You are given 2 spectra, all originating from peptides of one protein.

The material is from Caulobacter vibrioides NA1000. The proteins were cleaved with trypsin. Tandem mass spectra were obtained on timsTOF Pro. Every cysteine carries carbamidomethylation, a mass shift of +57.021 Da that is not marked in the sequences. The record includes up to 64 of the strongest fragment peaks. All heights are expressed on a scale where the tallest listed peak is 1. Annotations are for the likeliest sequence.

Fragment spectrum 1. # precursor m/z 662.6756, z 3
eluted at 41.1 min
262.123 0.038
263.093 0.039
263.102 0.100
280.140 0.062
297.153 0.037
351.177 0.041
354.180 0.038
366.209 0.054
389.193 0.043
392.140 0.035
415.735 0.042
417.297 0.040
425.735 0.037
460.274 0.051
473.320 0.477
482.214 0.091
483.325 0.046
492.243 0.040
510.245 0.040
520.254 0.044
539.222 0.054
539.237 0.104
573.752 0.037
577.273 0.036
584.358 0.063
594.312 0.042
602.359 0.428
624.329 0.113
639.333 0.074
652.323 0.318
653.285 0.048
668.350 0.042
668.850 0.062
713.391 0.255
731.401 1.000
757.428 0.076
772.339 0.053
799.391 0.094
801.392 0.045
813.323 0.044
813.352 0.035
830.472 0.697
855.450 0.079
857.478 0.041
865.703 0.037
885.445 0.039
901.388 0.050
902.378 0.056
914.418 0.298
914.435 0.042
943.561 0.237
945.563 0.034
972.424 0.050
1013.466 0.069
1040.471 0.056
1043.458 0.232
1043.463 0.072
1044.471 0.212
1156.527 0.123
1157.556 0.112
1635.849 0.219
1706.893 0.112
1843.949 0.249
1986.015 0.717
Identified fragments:
ion	m/z
y4	473.320
y5	602.359
y6	731.401
y6++	366.209
y7	830.472
y7++	415.735
y8	943.561
y10++	594.312
y14	1635.849
y15	1706.893
y16	1843.949
b3	280.140
b4	351.177
b5	482.214
b6	539.237
b7	652.323
b8	799.391
b9	914.418
b10	1043.463
b11	1156.527
y5-H2O	584.358
y6-H2O	713.391
a7	624.329
p	1986.015
internal-FD	263.102
Top hit: AAHAMGLFDELVEEGKLR
ID confidence: firm
Competing matches: none

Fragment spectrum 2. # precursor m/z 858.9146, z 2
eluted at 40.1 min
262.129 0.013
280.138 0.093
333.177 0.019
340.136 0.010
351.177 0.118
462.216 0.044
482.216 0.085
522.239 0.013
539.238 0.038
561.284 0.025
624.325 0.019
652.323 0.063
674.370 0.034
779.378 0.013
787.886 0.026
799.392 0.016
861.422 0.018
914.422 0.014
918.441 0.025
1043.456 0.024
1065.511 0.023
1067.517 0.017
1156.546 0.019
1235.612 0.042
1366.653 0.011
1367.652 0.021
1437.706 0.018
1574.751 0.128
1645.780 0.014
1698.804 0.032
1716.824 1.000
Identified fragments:
ion	m/z
y3	333.177
y4	462.216
y5	561.284
y6	674.370
y8	918.441
y9	1065.511
y11	1235.612
y12	1366.653
y13	1437.706
y14	1574.751
y14++	787.886
y15	1645.780
b3	280.138
b4	351.177
b5	482.216
b6	539.238
b7	652.323
b8	799.392
b9	914.422
b10	1043.456
b10++	522.239
b11	1156.546
b3-H2O	262.129
a7	624.325
p	1716.824
Top hit: AAHAMGLFDELVEEGK
ID confidence: firm
Competing matches: none

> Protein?
Multifunctional fatty acid oxidation complex subunit alpha FadJ (fadJ, A0A0H3CEI3).

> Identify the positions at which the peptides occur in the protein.
AAHAMGLFDELVEEGK (170-185), AAHAMGLFDELVEEGKLR (170-187).

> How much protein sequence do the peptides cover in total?
Residue count: 18 covered of 696 total (3%).